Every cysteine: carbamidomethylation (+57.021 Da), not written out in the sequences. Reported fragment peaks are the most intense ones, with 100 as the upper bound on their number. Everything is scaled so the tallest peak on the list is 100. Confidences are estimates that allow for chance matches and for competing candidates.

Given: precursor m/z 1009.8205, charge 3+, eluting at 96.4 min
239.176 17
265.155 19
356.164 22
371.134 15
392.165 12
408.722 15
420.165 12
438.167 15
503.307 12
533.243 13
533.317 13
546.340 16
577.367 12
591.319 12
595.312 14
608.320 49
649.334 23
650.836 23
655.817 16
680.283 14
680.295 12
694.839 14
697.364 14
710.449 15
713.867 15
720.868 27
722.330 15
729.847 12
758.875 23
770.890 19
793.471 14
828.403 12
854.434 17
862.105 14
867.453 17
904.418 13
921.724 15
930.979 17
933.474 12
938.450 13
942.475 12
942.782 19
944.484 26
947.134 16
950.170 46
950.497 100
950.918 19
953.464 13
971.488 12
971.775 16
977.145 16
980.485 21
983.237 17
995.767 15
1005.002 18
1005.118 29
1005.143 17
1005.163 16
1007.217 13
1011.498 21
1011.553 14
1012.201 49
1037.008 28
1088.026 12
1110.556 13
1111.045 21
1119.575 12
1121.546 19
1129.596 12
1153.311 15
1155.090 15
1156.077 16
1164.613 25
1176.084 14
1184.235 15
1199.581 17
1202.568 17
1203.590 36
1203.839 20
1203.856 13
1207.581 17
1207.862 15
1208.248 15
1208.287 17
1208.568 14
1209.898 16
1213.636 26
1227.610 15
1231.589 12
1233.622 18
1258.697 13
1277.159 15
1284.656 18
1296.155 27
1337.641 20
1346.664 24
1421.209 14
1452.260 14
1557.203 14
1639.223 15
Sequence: (+42.01)-M(+15.99)FTLEQFLQNTTWNPTLEDAGEAGKK
Estimated probability: 60%
Runners-up: n/a
Measured neutral mass: 3026.440 Da
Ions assigned: 420.165 = b3-H2O, 438.167 = b3, 533.243 = b4-H2O, 608.320 = y12++, 680.295 = b5, 980.485 = y18++, 1037.008 = y19++, 1110.556 = y20++, 1337.641 = y24-NH3++

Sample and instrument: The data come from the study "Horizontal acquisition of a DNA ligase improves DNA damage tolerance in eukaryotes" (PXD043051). The sample originates from Adineta vaga. Experimental condition: material: whole animal soluble protein extract. Digestion of the proteins employed trypsin. Which instrument? timsTOF Pro.